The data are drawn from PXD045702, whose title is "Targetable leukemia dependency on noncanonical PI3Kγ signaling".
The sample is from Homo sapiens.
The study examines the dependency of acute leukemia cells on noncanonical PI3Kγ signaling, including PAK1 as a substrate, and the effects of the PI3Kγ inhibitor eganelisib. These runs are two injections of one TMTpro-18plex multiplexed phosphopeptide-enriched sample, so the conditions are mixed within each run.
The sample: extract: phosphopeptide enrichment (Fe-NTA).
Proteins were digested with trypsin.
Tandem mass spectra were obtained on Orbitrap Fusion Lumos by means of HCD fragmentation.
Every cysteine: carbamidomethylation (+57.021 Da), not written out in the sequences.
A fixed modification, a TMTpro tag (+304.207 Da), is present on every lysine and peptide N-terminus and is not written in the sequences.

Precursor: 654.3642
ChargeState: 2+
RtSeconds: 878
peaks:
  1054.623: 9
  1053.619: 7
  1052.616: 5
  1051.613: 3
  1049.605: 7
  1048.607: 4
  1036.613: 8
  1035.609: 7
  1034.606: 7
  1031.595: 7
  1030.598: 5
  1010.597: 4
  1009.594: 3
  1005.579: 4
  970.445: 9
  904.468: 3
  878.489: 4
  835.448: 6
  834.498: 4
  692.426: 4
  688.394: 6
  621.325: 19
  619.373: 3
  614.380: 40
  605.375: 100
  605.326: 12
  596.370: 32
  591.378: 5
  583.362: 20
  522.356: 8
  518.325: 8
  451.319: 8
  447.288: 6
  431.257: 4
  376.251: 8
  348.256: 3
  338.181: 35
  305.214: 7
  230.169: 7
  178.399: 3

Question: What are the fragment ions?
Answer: [(451.319, "y1"), (522.356, "y2"), (376.251, "b1"), (447.288, "b2"), (518.325, "b3"), (619.373, "b4"), (591.378, "y3-H3PO4"), (692.426, "y4-H3PO4"), (834.498, "y6-H3PO4"), (688.394, "b5-H3PO4"), (348.256, "a1"), (605.375, "precursor-H3PO4++"), (305.214, "tag ion")]

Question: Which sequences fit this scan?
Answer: AAATS[+79.9663]AK, 0.99

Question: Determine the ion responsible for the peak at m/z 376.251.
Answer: The peak at m/z 376.251 is the ion b1, which here means the first residue (A), charge 1+.